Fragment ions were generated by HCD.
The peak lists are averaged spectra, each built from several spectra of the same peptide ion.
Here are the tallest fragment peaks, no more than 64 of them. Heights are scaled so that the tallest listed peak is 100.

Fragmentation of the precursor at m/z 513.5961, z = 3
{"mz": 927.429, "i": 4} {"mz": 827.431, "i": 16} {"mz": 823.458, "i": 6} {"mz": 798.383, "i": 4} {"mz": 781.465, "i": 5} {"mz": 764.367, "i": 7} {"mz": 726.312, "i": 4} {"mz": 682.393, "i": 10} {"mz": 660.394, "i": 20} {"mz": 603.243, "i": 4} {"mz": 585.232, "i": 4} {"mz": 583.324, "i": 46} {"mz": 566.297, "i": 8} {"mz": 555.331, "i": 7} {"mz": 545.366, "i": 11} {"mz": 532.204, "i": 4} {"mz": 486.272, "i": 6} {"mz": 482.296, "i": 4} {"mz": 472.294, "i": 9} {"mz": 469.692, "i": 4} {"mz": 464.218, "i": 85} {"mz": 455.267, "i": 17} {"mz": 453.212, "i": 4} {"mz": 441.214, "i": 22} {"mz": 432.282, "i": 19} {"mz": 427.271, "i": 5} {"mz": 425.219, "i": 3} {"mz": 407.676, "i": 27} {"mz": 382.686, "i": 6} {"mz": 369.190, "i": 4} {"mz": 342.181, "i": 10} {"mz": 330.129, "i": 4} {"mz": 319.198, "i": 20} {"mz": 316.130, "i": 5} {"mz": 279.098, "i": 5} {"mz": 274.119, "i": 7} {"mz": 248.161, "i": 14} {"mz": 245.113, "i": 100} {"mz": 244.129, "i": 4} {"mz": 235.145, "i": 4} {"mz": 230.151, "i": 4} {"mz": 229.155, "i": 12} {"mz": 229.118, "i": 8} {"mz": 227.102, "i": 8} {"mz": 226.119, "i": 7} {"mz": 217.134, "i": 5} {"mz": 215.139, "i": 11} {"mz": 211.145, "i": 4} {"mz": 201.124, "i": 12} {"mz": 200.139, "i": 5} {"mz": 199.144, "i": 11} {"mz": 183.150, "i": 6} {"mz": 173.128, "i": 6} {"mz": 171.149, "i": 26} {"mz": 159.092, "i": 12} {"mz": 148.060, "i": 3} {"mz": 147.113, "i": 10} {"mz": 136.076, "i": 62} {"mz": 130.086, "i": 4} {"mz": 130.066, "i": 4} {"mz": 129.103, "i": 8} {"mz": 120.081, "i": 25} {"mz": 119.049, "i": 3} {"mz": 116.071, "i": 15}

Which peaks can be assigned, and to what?
147.113 = y1 +K, 248.161 = y2 +T, 319.198 = y3 +A, 432.282 = y4 +I, 545.366 = y5 +I, 660.394 = y6 +D, 823.458 = y7 +Y, 201.124 = b2 +IS, 129.103 = y1-H2O, 130.086 = y1-NH3, 230.151 = y2-H2O, 116.071 = y2-NH3 2+, 369.190 = b3-H2O, 173.128 = a2, 330.129 = internal EEA, 532.204 = internal SWEE, 136.076 = immonium Y, 159.092 = immonium W

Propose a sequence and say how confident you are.
ISWEEAYDIIATK
Confidence in the match: 0.99

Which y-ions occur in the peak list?
y1, y2, y3, y4, y5, y6 and y7.

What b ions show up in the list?
b2.

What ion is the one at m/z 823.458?
m/z: 823.458 | Ion: y7 | Description: the last 7 residues (YDIIATK), charge 1+